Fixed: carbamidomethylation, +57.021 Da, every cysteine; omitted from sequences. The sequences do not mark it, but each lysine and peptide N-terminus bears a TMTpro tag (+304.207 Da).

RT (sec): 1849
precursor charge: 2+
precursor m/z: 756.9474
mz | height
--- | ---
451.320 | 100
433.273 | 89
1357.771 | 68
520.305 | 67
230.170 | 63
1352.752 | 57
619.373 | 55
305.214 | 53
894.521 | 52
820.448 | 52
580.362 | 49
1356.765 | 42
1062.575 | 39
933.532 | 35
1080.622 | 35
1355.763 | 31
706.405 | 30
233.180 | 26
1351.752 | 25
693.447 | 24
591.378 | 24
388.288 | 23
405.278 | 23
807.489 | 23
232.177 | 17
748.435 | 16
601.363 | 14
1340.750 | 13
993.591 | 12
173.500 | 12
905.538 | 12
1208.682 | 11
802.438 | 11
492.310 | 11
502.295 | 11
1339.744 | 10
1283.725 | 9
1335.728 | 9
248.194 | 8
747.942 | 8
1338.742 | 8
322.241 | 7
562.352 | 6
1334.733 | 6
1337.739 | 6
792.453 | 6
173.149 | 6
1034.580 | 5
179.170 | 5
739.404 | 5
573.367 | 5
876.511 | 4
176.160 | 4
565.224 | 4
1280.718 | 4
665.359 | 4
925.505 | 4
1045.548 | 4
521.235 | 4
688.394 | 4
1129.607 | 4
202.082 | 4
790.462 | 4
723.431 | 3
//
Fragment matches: 451.320 -> y1 +K | 580.362 -> y2 +E | 693.447 -> y3 +L | 807.489 -> y4 +N | 894.521 -> y5 +S | 993.591 -> y6 +V | 1080.622 -> y7 +S | 433.273 -> b1 +Q | 520.305 -> b2 +S | 619.373 -> b3 +V | 706.405 -> b4 +S | 820.448 -> b5 +N | 933.532 -> b6 +L | 1062.575 -> b7 +E | 562.352 -> y2-H2O | 790.462 -> y4-NH3 | 876.511 -> y5-H2O | 502.295 -> b2-H2O | 601.363 -> b3-H2O | 688.394 -> b4-H2O | 802.438 -> b5-H2O | 1045.548 -> b7-NH3 | 405.278 -> a1 | 492.310 -> a2 | 591.378 -> a3 | 792.453 -> a5 | 905.538 -> a6 | 1034.580 -> a7 | 747.942 -> prec-H2O 2+ | 748.435 -> prec-NH3 2+ | 202.082 -> int(SN) | 305.214 -> cleaved tag
Potential peptides:
- QSVSNLEK: firm, 99%
Calculated mass: 1511.8805 Da
Mass error: -0.1 ppm
Share of listed intensity explained: 64%
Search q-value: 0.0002
Source protein: Myosin-9 (Myh9, Q62812)
Organism: Rattus norvegicus
Neutral mass: 1511.880 Da
Order taken from the database: none

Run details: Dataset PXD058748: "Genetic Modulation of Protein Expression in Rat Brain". The sample originates from Rattus norvegicus. Experimental condition: material: whole brain. Proteolysis was carried out with trypsin. Measured on Orbitrap Fusion (HCD).